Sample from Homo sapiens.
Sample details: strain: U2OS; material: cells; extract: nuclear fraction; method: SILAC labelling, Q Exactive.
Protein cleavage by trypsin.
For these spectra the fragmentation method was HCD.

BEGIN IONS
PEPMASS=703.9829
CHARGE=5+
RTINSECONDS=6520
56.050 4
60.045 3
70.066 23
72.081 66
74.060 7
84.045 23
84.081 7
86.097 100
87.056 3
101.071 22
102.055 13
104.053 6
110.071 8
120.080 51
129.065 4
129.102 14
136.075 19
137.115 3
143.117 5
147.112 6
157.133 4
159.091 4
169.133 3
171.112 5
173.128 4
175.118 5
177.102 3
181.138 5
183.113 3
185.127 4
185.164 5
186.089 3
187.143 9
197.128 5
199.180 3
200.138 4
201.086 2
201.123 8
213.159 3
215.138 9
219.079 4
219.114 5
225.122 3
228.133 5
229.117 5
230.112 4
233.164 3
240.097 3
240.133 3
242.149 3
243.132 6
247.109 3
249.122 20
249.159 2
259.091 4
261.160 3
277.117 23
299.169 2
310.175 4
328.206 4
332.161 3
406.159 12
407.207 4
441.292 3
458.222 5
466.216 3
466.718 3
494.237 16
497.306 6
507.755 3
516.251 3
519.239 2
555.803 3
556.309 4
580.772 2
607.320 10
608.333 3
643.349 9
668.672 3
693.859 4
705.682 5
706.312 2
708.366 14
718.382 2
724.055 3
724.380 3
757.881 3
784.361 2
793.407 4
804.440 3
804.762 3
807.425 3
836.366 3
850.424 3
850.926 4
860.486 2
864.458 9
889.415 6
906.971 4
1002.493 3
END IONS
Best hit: RVPATTLYAHFEQANIKTQLQQLGVTLSMTR
Estimated confidence: 98%
Formula: C155H255N45O46S
Error: +1.8 ppm
Intensity explained: 74%
From protein: Nucleoporin p54 (NUP54, Q7Z3B4)
Protein positions: 255-285
Precursor neutral mass: 3514.878 Da
Order not shown by the fragments: R1-H10, F11-E12, K17-Q19, L20-Q21, Q22-L23, M29-T30
Peak labels: {"60.05": "immonium S", "70.07": "immonium P", "72.08": "immonium V", "74.06": "immonium T", "84.05": "immonium E-18", "84.08": "immonium K-17", "86.10": "immonium L/I", "87.06": "immonium N", "101.07": "immonium Q", "102.06": "immonium E", "104.05": "immonium M", "110.07": "immonium H", "120.08": "b(2)-17^2", "136.08": "immonium Y", "143.12": "internal-LG-28", "169.13": "internal-VP-28", "171.11": "internal-LG", "173.13": "internal-VT-28", "175.12": "y(1)", "183.11": "internal-VT-18", "186.09": "internal-AN", "187.14": "internal-TL-28", "197.13": "internal-VP", "200.14": "internal-NI-28", "201.12": "internal-VT", "215.14": "internal-TL", "219.08": "internal-SM", "228.13": "internal-NI", "230.11": "internal-TQ", "242.15": "internal-QL", "249.12": "internal-FE-28", "277.12": "internal-FE", "299.17": "internal-ANI", "332.16": "internal-LSM", "407.21": "y(3)", "494.24": "y(4)", "555.80": "b(10)^2", "607.32": "y(5)", "608.33": "y(11)-18^2", "693.86": "b(12)^2", "708.37": "y(6)", "724.06": "b(19)^3", "757.88": "b(13)^2", "793.41": "b(14)^2", "804.44": "b(21)^3", "807.43": "y(7)", "850.42": "b(15)^2", "850.93": "b(15)^2 13C", "864.46": "y(8)", "906.97": "b(16)^2"}